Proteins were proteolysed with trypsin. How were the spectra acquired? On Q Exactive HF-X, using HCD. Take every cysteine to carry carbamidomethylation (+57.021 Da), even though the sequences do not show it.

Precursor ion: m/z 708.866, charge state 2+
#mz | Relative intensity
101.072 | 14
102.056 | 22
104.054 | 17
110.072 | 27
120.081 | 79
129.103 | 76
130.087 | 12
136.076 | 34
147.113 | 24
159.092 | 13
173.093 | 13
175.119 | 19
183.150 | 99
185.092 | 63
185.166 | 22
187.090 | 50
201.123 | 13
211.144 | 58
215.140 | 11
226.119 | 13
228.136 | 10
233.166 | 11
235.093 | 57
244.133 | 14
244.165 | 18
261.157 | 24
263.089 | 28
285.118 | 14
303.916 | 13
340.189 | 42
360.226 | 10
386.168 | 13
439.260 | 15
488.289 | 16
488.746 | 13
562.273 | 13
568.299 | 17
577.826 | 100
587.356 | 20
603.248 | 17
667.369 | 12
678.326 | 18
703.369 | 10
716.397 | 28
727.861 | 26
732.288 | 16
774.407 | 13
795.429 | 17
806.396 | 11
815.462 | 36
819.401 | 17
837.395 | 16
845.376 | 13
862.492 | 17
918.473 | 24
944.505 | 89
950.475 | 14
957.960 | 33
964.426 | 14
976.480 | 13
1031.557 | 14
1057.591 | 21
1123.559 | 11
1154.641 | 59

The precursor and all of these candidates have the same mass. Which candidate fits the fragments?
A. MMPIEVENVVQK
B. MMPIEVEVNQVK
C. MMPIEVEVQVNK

Chosen: C (MMPIEVEVQVNK). Match counts for b and y ions: 9 for A, 10 for B and 12 for C.

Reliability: secure
Explained peaks:
immonium Q 101.072
immonium E 102.056
immonium M 104.054
y1-H2O 129.103
y1-NH3 130.087
y1 147.113
a2 235.093
y2-NH3 244.133
y2 261.157
b2 263.089
PIE internal 340.189
y3 360.226
PIEV internal 439.260
y4 488.289
PIEVE internal 568.299
y10^2 577.826
y5 587.356
PIEVEV internal 667.369
y6 716.397
y7 815.462
y8 944.505
y9 1057.591
y10 1154.641